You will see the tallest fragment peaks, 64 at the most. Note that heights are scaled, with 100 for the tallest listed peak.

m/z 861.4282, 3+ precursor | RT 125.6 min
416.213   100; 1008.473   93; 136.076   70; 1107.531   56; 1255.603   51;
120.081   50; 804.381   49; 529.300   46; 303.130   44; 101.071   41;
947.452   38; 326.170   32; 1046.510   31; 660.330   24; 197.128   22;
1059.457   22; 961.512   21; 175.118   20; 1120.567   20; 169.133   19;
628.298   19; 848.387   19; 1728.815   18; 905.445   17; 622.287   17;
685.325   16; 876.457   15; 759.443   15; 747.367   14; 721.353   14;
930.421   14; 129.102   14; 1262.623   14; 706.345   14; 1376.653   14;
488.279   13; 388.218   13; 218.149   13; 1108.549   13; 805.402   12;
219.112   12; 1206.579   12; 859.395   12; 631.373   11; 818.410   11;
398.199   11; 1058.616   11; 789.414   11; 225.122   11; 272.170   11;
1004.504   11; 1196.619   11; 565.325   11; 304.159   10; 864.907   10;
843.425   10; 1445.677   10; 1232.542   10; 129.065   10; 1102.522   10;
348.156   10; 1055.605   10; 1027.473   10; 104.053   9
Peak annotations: 175.118 y1, 304.159 y2, 488.279 y4, 660.330 y6, 747.367 y7, 804.381 y8, 1008.473 y10, 1107.531 y11, 1728.815 y16, 864.907 y16++, 303.130 b3, 416.213 b4, 529.300 b5, 1376.653 b12, 398.199 b4-H2O, 388.218 a4, 169.133 internal PV-CO, 197.128 internal PV, 326.170 internal PVE, 622.287 internal PFDYV, 721.353 internal PFDYVV, 101.071 immonium Q, 120.081 immonium F, 136.076 immonium Y
Best hit: SSQIIPVEPFDYVVFGGSGDLAER
Match confidence: 99%
Calculated mass: 2581.2700 Da; Error: -2.8 ppm; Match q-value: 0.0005; Stretches of unproven order: S1-Q3, P6-E8, P9-Y12, F15-G16, G19-D20, L21-A22

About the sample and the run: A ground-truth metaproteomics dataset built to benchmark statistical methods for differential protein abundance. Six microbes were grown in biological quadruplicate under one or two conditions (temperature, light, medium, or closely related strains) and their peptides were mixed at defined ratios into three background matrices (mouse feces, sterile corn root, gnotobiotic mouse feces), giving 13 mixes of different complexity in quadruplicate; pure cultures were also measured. Protein digestion was performed with trypsin. Fragmentation by HCD; spectra measured on Orbitrap Exploris 480.